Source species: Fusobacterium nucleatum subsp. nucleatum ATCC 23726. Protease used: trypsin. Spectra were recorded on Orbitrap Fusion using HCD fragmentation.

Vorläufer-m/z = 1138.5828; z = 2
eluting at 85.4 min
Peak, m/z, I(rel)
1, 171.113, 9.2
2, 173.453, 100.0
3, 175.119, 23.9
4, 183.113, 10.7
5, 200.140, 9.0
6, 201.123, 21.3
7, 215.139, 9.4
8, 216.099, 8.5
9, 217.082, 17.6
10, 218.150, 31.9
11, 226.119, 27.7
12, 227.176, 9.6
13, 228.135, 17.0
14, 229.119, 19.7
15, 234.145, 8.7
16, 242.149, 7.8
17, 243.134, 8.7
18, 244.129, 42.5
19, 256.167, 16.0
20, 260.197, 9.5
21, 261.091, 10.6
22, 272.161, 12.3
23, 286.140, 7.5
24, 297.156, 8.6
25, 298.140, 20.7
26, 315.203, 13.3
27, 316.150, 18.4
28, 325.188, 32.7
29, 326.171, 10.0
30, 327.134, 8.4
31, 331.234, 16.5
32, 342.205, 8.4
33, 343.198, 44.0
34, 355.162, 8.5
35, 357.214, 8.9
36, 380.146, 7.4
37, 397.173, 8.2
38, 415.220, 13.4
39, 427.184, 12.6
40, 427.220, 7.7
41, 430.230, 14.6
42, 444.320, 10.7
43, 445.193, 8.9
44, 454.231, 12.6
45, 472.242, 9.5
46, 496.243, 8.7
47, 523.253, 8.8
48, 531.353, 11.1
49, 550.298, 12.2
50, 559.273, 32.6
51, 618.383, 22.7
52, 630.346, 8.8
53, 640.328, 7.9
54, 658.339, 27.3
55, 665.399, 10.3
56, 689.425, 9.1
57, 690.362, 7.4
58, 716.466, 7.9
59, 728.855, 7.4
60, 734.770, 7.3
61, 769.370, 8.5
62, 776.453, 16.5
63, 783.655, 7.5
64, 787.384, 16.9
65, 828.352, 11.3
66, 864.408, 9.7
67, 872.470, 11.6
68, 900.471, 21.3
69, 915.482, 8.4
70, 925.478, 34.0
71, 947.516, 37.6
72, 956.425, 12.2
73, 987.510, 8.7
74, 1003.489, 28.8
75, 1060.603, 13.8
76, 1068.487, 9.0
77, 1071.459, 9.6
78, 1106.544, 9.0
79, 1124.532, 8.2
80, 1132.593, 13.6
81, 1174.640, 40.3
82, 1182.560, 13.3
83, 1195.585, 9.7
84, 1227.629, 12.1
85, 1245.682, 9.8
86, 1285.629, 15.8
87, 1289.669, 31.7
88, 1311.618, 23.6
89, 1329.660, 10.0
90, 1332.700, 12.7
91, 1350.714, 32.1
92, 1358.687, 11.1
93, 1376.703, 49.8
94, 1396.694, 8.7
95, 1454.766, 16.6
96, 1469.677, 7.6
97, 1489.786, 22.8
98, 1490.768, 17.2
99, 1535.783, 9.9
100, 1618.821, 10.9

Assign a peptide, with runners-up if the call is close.
DKVSEVELSN[Deamidated]NIGNSASSLLAK [good, 90%] or DKVSEVELSNN[Deamidated]IGNSASSLLAK [speculative, 10%]

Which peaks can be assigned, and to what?
int IG (171.113) | y2-H2O (200.140) | y2-NH3 (201.123) | int EL-CO (215.139) | int SE (217.082) | y2 (218.150) | b2-H2O (226.119) | int LL (227.176) | int NI (228.135) | int EV (229.119) | int EL (243.134) | b2 (244.129) | int VSE-H2O (298.140) | a3 (315.203) | int VSE (316.150) | b3-H2O (325.188) | b3-NH3 (326.171) | y3 (331.234) | int VEL (342.205) | b3 (343.198) | int VSEV (415.220) | b4 (430.230) | y4 (444.320) | int SEVE (445.193) | y5 (531.353) | b5 (559.273) | y6 (618.383) | a6 (630.346) | b6-H2O (640.328) | b6 (658.339) | y7 (689.425) | b7-H2O (769.370) | y8 (776.453) | b7 (787.384) | b17-H2O++ (864.408) | a8 (872.470) | b8 (900.471) | y10 (947.516) | b9 (987.510) | y11 (1060.603) | y12 (1174.640) | y13 (1289.669) | b12 (1329.660) | y14-H2O (1358.687) | y14 (1376.703) | y15 (1489.786) | y16 (1618.821)

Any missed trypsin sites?
1 (after K2).

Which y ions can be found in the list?
y2, y3, y4, y5, y6, y7, y8, y10, y11, y12, y13, y14, y15 and y16.

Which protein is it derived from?
Chaperone protein HtpG (htpG, Q8RGH4), residues 504 to 525.

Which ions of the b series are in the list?
b2, b3, b4, b5, b6, b7, b8, b9 and b12.